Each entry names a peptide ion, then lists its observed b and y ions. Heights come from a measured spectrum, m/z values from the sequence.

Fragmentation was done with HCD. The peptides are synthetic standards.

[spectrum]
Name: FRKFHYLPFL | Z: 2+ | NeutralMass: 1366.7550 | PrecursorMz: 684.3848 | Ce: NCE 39
m/z | Abund | annotation
132.102 | 7 | y1
279.170 | 100 | y2
304.177 | 15 | b2
358.703 | 29 | b5²⁺
376.223 | 65 | y3
395.218 | 6 | y6²⁺
440.235 | 35 | b6²⁺
496.777 | 23 | b7²⁺
545.303 | 4 | b8²⁺
579.340 | 10 | b4
716.399 | 39 | b5
879.462 | 55 | b6
992.547 | 33 | b7

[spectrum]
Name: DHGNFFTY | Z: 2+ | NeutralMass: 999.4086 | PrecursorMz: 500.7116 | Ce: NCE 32
m/z | Abund | annotation
182.081 | 100 | y1
253.093 | 48 | b2
283.129 | 46 | y2
310.115 | 14 | b3
410.175 | 6 | b7²⁺
424.158 | 42 | b4
571.226 | 95 | b5
691.309 | 4 | y5
718.294 | 38 | b6
819.342 | 9 | b7

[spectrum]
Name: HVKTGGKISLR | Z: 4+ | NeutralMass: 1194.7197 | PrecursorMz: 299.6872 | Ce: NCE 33
m/z | Abund | annotation
175.104 | 4 | b5³⁺
175.119 | 56 | y1
237.135 | 50 | b2
288.203 | 23 | y2
308.711 | 3 | y5²⁺
354.711 | 7 | b7²⁺
365.230 | 5 | b3
365.732 | 11 | y7²⁺
375.235 | 100 | y3
488.319 | 48 | y4
616.414 | 3 | y5
673.436 | 4 | y6
730.457 | 3 | y7

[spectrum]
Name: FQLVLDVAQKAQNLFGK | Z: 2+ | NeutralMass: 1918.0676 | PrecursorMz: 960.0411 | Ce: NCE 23
m/z | Abund | annotation
147.113 | 9 | y1
204.134 | 64 | y2
276.134 | 74 | b2
351.203 | 100 | y3
389.218 | 87 | b3
464.287 | 23 | y4
488.287 | 81 | b4
578.330 | 36 | y5
601.371 | 36 | b5
706.388 | 32 | y6
716.398 | 87 | b6
765.936 | 40 | y14²⁺
777.425 | 83 | y7
784.943 | 40 | b14²⁺
815.466 | 47 | b7
822.478 | 83 | y15²⁺
858.478 | 43 | b15²⁺
905.520 | 45 | y8
1014.562 | 30 | b9
1033.579 | 53 | y9
1104.616 | 98 | y10
1142.657 | 23 | b10
1203.684 | 77 | y11
1213.694 | 28 | b11
1318.711 | 68 | y12
1341.753 | 26 | b12
1431.795 | 68 | y13
1568.880 | 23 | b14
1715.948 | 19 | b15

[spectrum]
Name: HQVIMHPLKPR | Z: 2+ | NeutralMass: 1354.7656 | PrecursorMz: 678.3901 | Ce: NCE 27
m/z | Abund | annotation
175.119 | 8 | y1
266.125 | 71 | b2
272.172 | 18 | y2
365.193 | 34 | b3
478.277 | 18 | b4
545.831 | 8 | y9²⁺
609.318 | 21 | b5
609.861 | 64 | y10²⁺
610.404 | 48 | y5
746.377 | 24 | b6
878.503 | 38 | y7
991.587 | 61 | y8
1084.608 | 13 | b9
1090.655 | 100 | y9
1218.714 | 21 | y10

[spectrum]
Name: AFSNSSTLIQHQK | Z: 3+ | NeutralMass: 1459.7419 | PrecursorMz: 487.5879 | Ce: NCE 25
m/z | Abund | annotation
147.113 | 2 | y1
219.113 | 12 | b2
275.171 | 2 | y2
306.145 | 2 | b3
412.230 | 3 | y3
434.256 | 1 | y7²⁺
477.772 | 3 | y8²⁺
521.288 | 11 | y9²⁺
540.289 | 6 | y4
578.309 | 13 | y10²⁺
621.826 | 100 | y11²⁺
653.373 | 7 | y5
695.360 | 14 | y12²⁺
766.457 | 4 | y6
867.505 | 3 | y7
954.537 | 3 | y8
1041.569 | 2 | y9

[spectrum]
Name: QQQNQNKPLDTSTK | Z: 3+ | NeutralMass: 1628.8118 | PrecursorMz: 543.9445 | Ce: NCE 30
m/z | Abund | annotation
147.113 | 10 | y1
248.160 | 7 | y2
257.124 | 8 | b2
335.193 | 3 | y3
381.206 | 26 | y7²⁺
436.240 | 20 | y4
445.253 | 8 | y8²⁺
502.275 | 13 | y9²⁺
551.267 | 20 | y5
566.304 | 3 | y10²⁺
623.325 | 34 | y11²⁺
664.351 | 13 | y6
687.355 | 22 | y12²⁺
761.404 | 100 | y7
889.499 | 2 | y8
1003.542 | 3 | y9

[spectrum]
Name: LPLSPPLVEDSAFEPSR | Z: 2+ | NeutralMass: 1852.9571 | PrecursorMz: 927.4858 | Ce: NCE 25
m/z | Abund | annotation
211.144 | 12 | b2
324.228 | 7 | b3
359.204 | 8 | y3
411.260 | 26 | b4
488.246 | 2 | y4
508.313 | 3 | b5
635.315 | 1 | y5
673.833 | 2 | y12²⁺
718.450 | 2 | b7
722.359 | 100 | y13²⁺
765.875 | 8 | y14²⁺
793.384 | 5 | y7
817.518 | 3 | b8
822.417 | 1 | y15²⁺
870.944 | 13 | y16²⁺
908.411 | 3 | y8
1037.453 | 6 | y9
1061.588 | 1 | b10
1136.522 | 2 | y10
1346.659 | 8 | y12
1443.711 | 25 | y13
1495.768 | 1 | b14
1530.743 | 6 | y14
1643.828 | 3 | y15

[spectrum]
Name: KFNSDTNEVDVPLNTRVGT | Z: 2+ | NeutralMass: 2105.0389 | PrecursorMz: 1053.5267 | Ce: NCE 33
m/z | Abund | annotation
276.171 | 5 | b2
390.214 | 5 | b3
432.257 | 3 | y4
477.246 | 3 | b4
533.304 | 6 | y5
592.273 | 14 | b5
647.347 | 8 | y6
693.320 | 4 | b6
760.431 | 4 | y7
807.363 | 4 | b7
857.484 | 100 | y8
915.953 | 4 | b16²⁺
936.406 | 5 | b8
956.552 | 38 | y9
965.487 | 2 | b17²⁺
989.479 | 1 | y18²⁺
993.998 | 3 | b18²⁺
1035.474 | 11 | b9
1071.579 | 25 | y10
1150.501 | 15 | b10
1170.648 | 13 | y11
1249.570 | 10 | b11
1299.690 | 5 | y12
1413.733 | 5 | y13
1514.781 | 3 | y14